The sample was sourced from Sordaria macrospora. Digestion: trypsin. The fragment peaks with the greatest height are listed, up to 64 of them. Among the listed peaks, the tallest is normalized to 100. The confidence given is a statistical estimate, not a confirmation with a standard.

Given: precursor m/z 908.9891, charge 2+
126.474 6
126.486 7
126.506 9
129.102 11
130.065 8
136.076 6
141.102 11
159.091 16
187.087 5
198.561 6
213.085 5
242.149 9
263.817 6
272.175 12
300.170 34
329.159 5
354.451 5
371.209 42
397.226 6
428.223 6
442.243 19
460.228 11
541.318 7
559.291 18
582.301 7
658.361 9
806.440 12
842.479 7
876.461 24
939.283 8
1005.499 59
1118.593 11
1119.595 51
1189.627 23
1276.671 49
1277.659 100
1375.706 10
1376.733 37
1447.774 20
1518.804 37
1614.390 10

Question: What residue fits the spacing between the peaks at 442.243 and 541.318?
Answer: The distance between the peaks is 99.075, which fits the residue mass of valine (V), 99.068.

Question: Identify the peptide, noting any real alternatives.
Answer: LWAAVSALEAFVVNNGR, probability 0.99

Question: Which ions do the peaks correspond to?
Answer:
- Imm-W, 159.091
- internal-AAV, 242.149
- a2, 272.175
- b2, 300.170
- y3-NH3, 329.159
- b3, 371.209
- b4, 442.243
- y4, 460.228
- b5, 541.318
- y5, 559.291
- y6, 658.361
- y8, 876.461
- y9, 1005.499
- y10, 1118.593
- y11, 1189.627
- y12, 1276.671
- y13, 1375.706

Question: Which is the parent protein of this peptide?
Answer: Ornithine carbamoyltransferase, mitochondrial (SMACR_02389, A0A8S8ZQK0), residues 345 to 361.